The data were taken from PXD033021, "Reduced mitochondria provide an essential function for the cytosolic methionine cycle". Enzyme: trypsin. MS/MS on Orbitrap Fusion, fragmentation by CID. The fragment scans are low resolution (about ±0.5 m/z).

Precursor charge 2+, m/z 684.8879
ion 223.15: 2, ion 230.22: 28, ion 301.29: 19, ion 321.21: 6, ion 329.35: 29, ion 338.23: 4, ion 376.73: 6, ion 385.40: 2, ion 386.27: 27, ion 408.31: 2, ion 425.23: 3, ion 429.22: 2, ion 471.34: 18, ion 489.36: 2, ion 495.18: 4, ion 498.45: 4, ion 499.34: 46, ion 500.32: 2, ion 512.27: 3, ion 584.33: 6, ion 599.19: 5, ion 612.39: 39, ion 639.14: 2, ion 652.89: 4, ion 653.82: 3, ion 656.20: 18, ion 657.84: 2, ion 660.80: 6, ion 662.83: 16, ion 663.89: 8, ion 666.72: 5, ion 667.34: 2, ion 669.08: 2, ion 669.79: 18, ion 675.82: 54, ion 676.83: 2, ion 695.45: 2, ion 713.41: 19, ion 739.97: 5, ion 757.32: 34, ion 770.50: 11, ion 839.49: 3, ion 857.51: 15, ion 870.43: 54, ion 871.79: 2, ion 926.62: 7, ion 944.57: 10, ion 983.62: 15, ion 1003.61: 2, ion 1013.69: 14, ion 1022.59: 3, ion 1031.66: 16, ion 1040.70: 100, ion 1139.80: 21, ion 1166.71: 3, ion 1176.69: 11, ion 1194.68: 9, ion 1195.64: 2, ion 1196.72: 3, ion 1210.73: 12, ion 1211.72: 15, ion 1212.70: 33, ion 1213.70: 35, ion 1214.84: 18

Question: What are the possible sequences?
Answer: (+229.16)-VGIITGSSSYR - 0.99

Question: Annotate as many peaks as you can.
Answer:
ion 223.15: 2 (none), ion 230.22: 28 (none), ion 301.29: 19 (a1), ion 321.21: 6 (y2-NH3), ion 329.35: 29 (b1), ion 338.23: 4 (y2), ion 376.73: 6 (none), ion 385.40: 2 (none), ion 386.27: 27 (b2), ion 408.31: 2 (y3-NH3), ion 425.23: 3 (y3), ion 429.22: 2 (none), ion 471.34: 18 (a3), ion 489.36: 2 (none), ion 495.18: 4 (y4-NH3), ion 498.45: 4 (none), ion 499.34: 46 (b3), ion 500.32: 2 (b3 13C), ion 512.27: 3 (y4), ion 584.33: 6 (a4), ion 599.19: 5 (y5), ion 612.39: 39 (b4), ion 639.14: 2 (y6-NH3), ion 652.89: 4 (none), ion 653.82: 3 (none), ion 656.20: 18 (y6), ion 657.84: 2 (none), ion 660.80: 6 (none), ion 662.83: 16 (none), ion 663.89: 8 (none), ion 666.72: 5 (none), ion 667.34: 2 (none), ion 669.08: 2 (none), ion 669.79: 18 (none), ion 675.82: 54 (p-H2O^2), ion 676.83: 2 (none), ion 695.45: 2 (b5-H2O), ion 713.41: 19 (b5), ion 739.97: 5 (none), ion 757.32: 34 (y7), ion 770.50: 11 (b6), ion 839.49: 3 (b7-H2O), ion 857.51: 15 (b7), ion 870.43: 54 (y8), ion 871.79: 2 (none), ion 926.62: 7 (b8-H2O), ion 944.57: 10 (b8), ion 983.62: 15 (y9), ion 1003.61: 2 (a9), ion 1013.69: 14 (b9-H2O), ion 1022.59: 3 (y10-H2O), ion 1031.66: 16 (b9), ion 1040.70: 100 (y10), ion 1139.80: 21 (none), ion 1166.71: 3 (a10), ion 1176.69: 11 (b10-H2O), ion 1194.68: 9 (b10), ion 1195.64: 2 (b10 13C), ion 1196.72: 3 (none), ion 1210.73: 12 (none), ion 1211.72: 15 (none), ion 1212.70: 33 (none), ion 1213.70: 35 (none), ion 1214.84: 18 (none)

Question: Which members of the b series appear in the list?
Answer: b1, b2, b3, b4, b5, b6, b7, b8, b9 and b10.

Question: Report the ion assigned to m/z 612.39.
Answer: At m/z 612.39: b4, corresponding to the first 4 residues (VGII), charge 1+.

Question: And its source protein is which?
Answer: Long-chain primary alcohol dehydrogenase AdhA (PAPYR_3614, A0ABQ8UM26), residues 59 to 69.